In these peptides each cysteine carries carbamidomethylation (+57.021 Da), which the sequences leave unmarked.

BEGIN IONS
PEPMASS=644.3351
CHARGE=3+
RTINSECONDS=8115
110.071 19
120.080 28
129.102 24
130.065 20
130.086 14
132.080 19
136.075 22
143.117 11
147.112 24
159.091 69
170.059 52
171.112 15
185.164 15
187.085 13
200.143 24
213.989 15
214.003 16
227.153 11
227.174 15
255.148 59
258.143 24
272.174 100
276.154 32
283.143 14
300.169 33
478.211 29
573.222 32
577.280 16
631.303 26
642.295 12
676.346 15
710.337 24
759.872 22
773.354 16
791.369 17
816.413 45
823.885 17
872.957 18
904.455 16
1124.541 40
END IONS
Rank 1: no confident match
Neutral mass: 1929.983 Da

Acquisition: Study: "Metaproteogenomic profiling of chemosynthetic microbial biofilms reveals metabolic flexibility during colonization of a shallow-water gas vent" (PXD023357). Proteins extracted in Laemmli buffer with DTT, sonication, 95 °C, then urea; SDS-PAGE in-gel tryptic digest; label-free nanoLC-MS/MS on C18 with Q Exactive HF, data-dependent top-20 HCD; X!Tandem search against metagenomes. Experimental condition: organism: microbial mat metagenome (Epsilon- and Gammaproteobacteria); material: filamentous microbial biofilm; setting: shallow-water marine gas vent, about 3 m depth; extract: total protein, Laemmli buffer and urea, in-gel trypsin digest; method: label-free nanoLC-MS/MS, C18, Q Exactive HF, data-dependent acquisition. Peptides were generated by digestion with trypsin.